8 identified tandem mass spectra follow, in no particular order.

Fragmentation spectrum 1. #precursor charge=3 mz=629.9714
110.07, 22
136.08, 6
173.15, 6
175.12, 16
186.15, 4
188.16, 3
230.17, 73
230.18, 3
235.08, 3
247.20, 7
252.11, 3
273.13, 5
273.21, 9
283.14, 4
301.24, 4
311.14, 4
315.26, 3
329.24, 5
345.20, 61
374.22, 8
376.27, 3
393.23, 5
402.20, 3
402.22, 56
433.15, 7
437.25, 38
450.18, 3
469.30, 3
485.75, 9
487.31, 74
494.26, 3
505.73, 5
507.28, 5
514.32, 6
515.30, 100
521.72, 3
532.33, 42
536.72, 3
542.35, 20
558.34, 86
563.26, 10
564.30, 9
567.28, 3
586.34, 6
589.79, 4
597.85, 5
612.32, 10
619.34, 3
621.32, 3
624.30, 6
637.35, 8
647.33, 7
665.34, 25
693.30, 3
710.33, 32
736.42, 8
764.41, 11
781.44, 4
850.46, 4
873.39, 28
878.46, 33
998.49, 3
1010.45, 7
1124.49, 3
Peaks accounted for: [(110.07, "immonium H"), (136.08, "immonium Y"), (175.12, "y1+"), (230.17, "tag ion"), (393.23, "b1+"), (433.15, "y3-NH3+"), (450.18, "y3+"), (505.73, "y7++"), (507.28, "b2+"), (563.26, "y4+"), (564.30, "b3+"), (589.79, "b8++"), (624.30, "parent-NH3+++"), (637.35, "a4+"), (647.33, "b4-H2O+"), (665.34, "b4+"), (693.30, "y5-NH3+"), (710.33, "y5+"), (736.42, "a5+"), (764.41, "b5+"), (850.46, "a6+"), (873.39, "y6+"), (878.46, "b6+"), (998.49, "b7-NH3+"), (1010.45, "y7+"), (1124.49, "y8+")]
Ranking:
#1 (+229.16)-YNGTVNHYFLC(+57.02)DR (very strong)
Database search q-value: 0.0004

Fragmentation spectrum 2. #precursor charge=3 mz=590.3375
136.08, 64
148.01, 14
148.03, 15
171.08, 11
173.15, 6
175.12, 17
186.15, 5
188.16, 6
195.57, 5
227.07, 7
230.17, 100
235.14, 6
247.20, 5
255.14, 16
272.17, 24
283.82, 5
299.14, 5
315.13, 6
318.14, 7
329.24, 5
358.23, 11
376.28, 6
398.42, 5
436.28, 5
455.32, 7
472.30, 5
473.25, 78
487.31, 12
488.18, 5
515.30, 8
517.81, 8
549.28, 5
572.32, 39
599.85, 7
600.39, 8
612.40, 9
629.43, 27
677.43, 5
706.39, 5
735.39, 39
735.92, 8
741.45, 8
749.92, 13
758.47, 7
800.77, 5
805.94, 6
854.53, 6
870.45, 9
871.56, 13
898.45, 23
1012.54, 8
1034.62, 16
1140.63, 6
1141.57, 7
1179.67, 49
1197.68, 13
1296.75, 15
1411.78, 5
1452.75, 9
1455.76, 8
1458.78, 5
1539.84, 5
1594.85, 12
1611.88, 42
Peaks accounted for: [(136.08, "immonium Y"), (175.12, "y1+"), (230.17, "tag ion"), (255.14, "y2-NH3+"), (272.17, "y2+"), (358.23, "b1+"), (436.28, "y5++"), (455.32, "int. K(+229.16)P"), (473.25, "b2+"), (487.31, "int. EK(+229.16)"), (517.81, "y6++"), (572.32, "b3+"), (600.39, "int. LEK(+229.16)"), (612.40, "y3-NH3+"), (629.43, "y3+"), (706.39, "y9++"), (735.39, "b4+"), (741.45, "y4-NH3+"), (758.47, "y4+"), (854.53, "y5-NH3+"), (870.45, "a5+"), (871.56, "y5+"), (898.45, "b5+"), (1034.62, "y6+"), (1179.67, "y7-H2O+"), (1197.68, "y7+"), (1296.75, "y8+"), (1411.78, "y9+")]
Ranking:
#1 (+229.16)-QDVYYLEK(+229.16)PR (very strong)
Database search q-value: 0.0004

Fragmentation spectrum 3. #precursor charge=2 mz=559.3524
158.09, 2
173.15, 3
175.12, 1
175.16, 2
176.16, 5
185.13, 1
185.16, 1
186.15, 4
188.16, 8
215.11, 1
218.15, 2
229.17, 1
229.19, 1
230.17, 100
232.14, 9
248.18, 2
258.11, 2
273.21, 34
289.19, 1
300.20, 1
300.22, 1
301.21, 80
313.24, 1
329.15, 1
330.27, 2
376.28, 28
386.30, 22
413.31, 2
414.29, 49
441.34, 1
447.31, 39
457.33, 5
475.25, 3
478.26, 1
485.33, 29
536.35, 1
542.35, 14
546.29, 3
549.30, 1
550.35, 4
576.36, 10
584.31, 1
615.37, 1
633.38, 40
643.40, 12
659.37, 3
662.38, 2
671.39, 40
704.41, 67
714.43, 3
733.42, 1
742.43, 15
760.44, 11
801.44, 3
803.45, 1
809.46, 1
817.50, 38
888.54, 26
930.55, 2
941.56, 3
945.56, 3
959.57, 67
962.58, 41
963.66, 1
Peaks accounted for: [(185.13, "int. IA"), (230.17, "tag ion"), (258.11, "int. AGE"), (273.21, "a1+"), (301.21, "b1+"), (329.15, "int. AGEA"), (376.28, "y1+"), (386.30, "a2+"), (414.29, "b2+"), (447.31, "y2+"), (457.33, "a3+"), (485.33, "b3+"), (542.35, "b4+"), (550.35, "parent-H2O++"), (576.36, "y3+"), (615.37, "y4-H2O+"), (633.38, "y4+"), (643.40, "a5+"), (671.39, "b5+"), (704.41, "y5+"), (714.43, "a6+"), (742.43, "b6+"), (817.50, "y6+")]
Ranking:
#1 (+229.16)-AIAGEAK(+229.16) (very strong)
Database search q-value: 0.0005

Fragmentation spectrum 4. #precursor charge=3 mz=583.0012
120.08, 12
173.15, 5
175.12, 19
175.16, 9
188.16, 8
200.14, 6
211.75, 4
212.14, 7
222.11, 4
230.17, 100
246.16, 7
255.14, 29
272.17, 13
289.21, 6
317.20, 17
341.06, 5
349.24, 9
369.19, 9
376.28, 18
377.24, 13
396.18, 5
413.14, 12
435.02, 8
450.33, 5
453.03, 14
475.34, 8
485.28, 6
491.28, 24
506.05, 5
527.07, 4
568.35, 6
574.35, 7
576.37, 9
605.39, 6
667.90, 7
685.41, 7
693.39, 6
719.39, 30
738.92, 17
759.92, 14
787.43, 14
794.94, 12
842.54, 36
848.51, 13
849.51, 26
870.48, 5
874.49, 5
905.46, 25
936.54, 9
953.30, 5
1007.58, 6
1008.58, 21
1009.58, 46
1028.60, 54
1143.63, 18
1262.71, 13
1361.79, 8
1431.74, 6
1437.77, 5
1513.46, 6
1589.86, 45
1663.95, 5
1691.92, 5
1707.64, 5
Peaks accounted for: [(120.08, "immonium F"), (175.12, "y1+"), (230.17, "tag ion"), (255.14, "y2-NH3+"), (272.17, "y2+"), (349.24, "a1+"), (369.19, "y3-NH3+"), (377.24, "b1+"), (485.28, "y4+"), (491.28, "b2+"), (576.37, "a3+"), (719.39, "b4+"), (842.54, "y5+"), (905.46, "b6+"), (1028.60, "y7+"), (1143.63, "y8+"), (1262.71, "b7+"), (1361.79, "b8+")]
Ranking:
#1 (+229.16)-FNIDADK(+229.16)VNPR (very strong)
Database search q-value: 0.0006

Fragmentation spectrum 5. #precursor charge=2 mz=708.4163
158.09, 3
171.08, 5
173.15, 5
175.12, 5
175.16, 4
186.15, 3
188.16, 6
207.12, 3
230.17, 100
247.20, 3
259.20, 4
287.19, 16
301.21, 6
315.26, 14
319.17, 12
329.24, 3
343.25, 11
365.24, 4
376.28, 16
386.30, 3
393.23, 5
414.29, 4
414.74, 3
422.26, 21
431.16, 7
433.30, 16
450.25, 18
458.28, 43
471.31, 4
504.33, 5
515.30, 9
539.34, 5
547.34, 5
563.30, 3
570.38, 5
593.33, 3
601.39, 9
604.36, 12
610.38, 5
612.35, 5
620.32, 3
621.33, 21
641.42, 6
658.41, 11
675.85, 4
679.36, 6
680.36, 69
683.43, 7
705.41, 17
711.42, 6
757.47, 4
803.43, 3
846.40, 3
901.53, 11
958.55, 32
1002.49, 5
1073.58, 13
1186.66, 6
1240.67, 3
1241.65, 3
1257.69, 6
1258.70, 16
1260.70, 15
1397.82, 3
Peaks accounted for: [(230.17, "tag ion"), (315.26, "a1+"), (343.25, "b1+"), (376.28, "y1+"), (433.30, "y2+"), (458.28, "b2+"), (515.30, "b3+"), (547.34, "y3+"), (604.36, "y4+"), (612.35, "b4+"), (683.43, "a5+"), (705.41, "y5+"), (711.42, "b5+"), (901.53, "y7+"), (958.55, "y8+"), (1073.58, "y9+")]
Ranking:
#1 (+229.16)-LDGPVTGNGK(+229.16) (very strong)
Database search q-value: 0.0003

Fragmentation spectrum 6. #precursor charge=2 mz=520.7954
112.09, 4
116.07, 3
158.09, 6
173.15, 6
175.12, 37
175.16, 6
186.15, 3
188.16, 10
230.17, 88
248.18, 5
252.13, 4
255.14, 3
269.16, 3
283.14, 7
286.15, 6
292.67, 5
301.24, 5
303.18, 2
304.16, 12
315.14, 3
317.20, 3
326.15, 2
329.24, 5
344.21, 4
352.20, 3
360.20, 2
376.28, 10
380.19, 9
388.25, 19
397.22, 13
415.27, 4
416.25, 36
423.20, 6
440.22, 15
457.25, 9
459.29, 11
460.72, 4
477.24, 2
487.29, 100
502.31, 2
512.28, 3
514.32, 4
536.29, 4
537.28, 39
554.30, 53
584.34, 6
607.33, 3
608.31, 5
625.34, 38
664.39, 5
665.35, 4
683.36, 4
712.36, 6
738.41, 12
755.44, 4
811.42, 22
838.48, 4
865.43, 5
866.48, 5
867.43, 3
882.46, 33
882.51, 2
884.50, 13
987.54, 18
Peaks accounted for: [(112.09, "immonium R-NH3"), (158.09, "y1-NH3+"), (175.12, "y1+"), (230.17, "tag ion"), (252.13, "int. PPG"), (283.14, "int. PGQ"), (286.15, "y2-NH3+"), (303.18, "y2+"), (360.20, "y3+"), (380.19, "int. PPGQ"), (388.25, "a1+"), (416.25, "b1+"), (440.22, "y4-NH3+"), (457.25, "y4+"), (459.29, "a2+"), (487.29, "b2+"), (512.28, "parent-NH3++"), (537.28, "y5-NH3+"), (554.30, "y5+"), (584.34, "b3+"), (608.31, "y6-NH3+"), (625.34, "y6+"), (738.41, "b5+"), (838.48, "a6+"), (866.48, "b6+")]
Ranking:
#1 (+229.16)-WAPPGQR (very strong)
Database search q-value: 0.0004

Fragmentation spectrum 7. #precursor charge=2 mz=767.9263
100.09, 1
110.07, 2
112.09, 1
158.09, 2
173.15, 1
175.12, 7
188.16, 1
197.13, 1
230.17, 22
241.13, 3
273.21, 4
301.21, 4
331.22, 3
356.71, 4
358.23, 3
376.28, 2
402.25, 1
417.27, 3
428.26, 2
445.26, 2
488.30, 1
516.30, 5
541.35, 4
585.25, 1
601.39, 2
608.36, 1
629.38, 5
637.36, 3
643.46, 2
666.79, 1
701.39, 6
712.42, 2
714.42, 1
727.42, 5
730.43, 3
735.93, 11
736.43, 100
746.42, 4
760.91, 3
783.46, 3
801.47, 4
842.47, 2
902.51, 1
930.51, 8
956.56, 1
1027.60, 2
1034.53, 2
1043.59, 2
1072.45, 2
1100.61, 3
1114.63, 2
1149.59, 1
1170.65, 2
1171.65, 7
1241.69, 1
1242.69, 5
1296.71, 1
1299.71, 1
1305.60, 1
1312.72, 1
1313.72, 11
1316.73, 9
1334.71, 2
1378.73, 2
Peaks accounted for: [(112.09, "immonium R-NH3"), (158.09, "y1-NH3+"), (175.12, "y1+"), (230.17, "tag ion"), (273.21, "a1+"), (301.21, "b1+"), (358.23, "b2+"), (417.27, "a3+"), (428.26, "y4-CH4SO+"), (445.26, "b3+"), (488.30, "a4+"), (516.30, "b4+"), (541.35, "y5-CH4SO+"), (601.39, "a5+"), (629.38, "b5+"), (712.42, "b6-H2O+"), (730.43, "b6+"), (735.93, "parent-CH4SO++"), (783.46, "b7-H2O+"), (801.47, "b7+"), (842.47, "y8-CH4SO+"), (902.51, "a8+"), (930.51, "b8+"), (1043.59, "b9+"), (1100.61, "b10+"), (1170.65, "y12-CH4SO+")]
Ranking:
#1 (+229.16)-AGSALTAEIGLM(+15.99)R (very strong)
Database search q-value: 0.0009

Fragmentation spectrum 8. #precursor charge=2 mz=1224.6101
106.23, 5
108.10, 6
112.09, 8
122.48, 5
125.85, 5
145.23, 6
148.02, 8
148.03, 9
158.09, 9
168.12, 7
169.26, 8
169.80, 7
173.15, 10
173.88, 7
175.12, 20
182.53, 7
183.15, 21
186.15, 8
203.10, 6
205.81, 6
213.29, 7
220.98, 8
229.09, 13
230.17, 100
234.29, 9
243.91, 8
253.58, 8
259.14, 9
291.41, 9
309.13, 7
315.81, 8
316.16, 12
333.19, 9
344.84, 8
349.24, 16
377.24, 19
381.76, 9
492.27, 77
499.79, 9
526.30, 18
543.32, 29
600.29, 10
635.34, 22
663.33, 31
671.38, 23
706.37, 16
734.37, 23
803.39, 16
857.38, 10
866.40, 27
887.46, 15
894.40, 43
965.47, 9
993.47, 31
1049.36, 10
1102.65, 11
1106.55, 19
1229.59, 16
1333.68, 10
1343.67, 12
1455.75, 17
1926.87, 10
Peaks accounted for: [(112.09, "immonium R-NH3"), (158.09, "y1-NH3+"), (175.12, "y1+"), (229.09, "int. NN"), (230.17, "tag ion"), (259.14, "y2-NH3+"), (316.16, "y3-NH3+"), (333.19, "y3+"), (349.24, "a1+"), (377.24, "b1+"), (492.27, "b2+"), (526.30, "y5-NH3+"), (543.32, "y5+"), (635.34, "a4+"), (663.33, "b4+"), (671.38, "y6+"), (706.37, "a5+"), (734.37, "b5+"), (866.40, "a6+"), (887.46, "y8+"), (894.40, "b6+"), (965.47, "a7+"), (993.47, "b7+"), (1106.55, "b8+"), (1229.59, "y11+"), (1333.68, "b10+"), (1455.75, "y13+")]
Ranking:
#1 (+229.16)-FDGNAC(+57.02)VILNNNSEQPIGTR (very strong)
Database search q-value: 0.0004

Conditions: Digestion: trypsin. The mass spectrometer used for acquisition was Orbitrap Fusion Lumos.